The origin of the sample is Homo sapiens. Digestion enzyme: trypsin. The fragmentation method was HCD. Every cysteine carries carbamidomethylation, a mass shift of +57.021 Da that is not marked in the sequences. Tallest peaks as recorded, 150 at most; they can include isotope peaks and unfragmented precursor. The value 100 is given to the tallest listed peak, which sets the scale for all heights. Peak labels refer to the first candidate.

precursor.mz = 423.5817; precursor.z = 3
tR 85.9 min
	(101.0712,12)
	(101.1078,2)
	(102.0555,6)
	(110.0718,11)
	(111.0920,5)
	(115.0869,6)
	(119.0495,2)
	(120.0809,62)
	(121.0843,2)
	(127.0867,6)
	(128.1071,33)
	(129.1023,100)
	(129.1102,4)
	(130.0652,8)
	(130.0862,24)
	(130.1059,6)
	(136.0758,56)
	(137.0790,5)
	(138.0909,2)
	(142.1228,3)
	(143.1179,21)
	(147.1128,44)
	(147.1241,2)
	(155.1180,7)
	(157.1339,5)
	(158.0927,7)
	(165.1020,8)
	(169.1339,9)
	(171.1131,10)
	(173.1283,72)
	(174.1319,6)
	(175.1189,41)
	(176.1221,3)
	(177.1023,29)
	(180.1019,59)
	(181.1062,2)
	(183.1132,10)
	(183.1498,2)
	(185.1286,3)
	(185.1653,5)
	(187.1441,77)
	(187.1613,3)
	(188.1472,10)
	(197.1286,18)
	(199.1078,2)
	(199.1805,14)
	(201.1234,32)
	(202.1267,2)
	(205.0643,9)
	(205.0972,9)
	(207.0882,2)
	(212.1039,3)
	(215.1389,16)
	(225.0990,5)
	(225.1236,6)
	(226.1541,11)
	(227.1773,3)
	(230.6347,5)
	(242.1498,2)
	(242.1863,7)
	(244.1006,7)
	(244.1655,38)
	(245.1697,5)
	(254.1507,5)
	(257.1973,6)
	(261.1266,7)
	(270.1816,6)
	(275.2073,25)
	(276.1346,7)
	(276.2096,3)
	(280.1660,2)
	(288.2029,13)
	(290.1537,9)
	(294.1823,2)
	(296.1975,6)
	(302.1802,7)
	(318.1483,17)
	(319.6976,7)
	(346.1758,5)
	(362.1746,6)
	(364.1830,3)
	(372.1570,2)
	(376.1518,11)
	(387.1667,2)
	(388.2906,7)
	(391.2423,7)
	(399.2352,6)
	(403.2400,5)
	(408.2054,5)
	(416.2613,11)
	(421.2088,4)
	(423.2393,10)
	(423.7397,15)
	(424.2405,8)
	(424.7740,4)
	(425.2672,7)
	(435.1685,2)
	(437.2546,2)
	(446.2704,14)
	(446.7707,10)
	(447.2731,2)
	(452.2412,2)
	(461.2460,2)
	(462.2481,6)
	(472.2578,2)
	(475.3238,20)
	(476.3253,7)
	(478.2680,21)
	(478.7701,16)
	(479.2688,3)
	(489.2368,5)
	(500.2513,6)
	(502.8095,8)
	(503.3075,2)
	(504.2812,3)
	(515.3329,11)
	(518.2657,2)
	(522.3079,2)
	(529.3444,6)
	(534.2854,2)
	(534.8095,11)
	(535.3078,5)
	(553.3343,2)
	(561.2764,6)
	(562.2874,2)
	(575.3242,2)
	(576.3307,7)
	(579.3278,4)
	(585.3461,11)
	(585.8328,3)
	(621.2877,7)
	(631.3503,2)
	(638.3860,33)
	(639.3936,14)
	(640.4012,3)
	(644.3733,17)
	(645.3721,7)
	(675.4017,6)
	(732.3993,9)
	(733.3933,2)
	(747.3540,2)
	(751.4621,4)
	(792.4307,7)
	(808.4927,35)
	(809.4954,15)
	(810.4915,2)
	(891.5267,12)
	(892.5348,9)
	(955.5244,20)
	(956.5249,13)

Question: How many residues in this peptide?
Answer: Its length is 11 residues.

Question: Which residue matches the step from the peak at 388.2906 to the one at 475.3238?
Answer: The residue matching the gap of 87.0332 is serine (S), residue mass 87.0320.

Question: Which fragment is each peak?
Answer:
- y1, 147.1128
- y2, 275.2073
- y3, 388.2906
- y4, 475.3238
- y5, 638.3860
- y5^2, 319.6976
- y7, 808.4927
- y8, 955.5244
- y8^2, 478.2680
- y9^2, 534.8095
- b2, 201.1234
- b4, 461.2460
- b5, 518.2657
- b6, 631.3503
- y1-18, 129.1023
- y1-17, 130.0862
- y2-18, 257.1973
- y8-64, 891.5267
- y8-64^2, 446.2704
- y9-64^2, 502.8095
- y10-18^2, 576.3307
- b2-18, 183.1132
- b3-18, 296.1975
- b5-18, 500.2513
- a2, 173.1283
- internal-IM[+15.9949]G, 318.1483
- internal-TIM[+15.9949], 362.1746
- internal-GIYS, 421.2088
- imm. K, 101.1078
- imm. Y, 136.0758
- imm. Y M+1, 137.0790
- a2 M+1, 174.1319
- b2 M+1, 202.1267
- y2 M+1, 276.2096
- y8-64^2 M+1, 446.7707
- y8-64^2 M+2, 447.2731
- y4 M+1, 476.3253
- y8^2 M+1, 478.7701
- y8^2 M+2, 479.2688
- y9-64^2 M+1, 503.3075
- y9^2 M+1, 535.3078
- y5 M+1, 639.3936
- y5 M+2, 640.4012
- y7 M+1, 809.4954
- y7 M+2, 810.4915
- y8-64 M+1, 892.5348
- y8 M+1, 956.5249

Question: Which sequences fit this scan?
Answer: VTIM[+15.9949]GIYSIKK (prob. 0.99)

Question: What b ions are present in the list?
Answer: b2, b4, b5 and b6.

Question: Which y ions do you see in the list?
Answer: y1, y2, y3, y4, y5, y7, y8 and y9.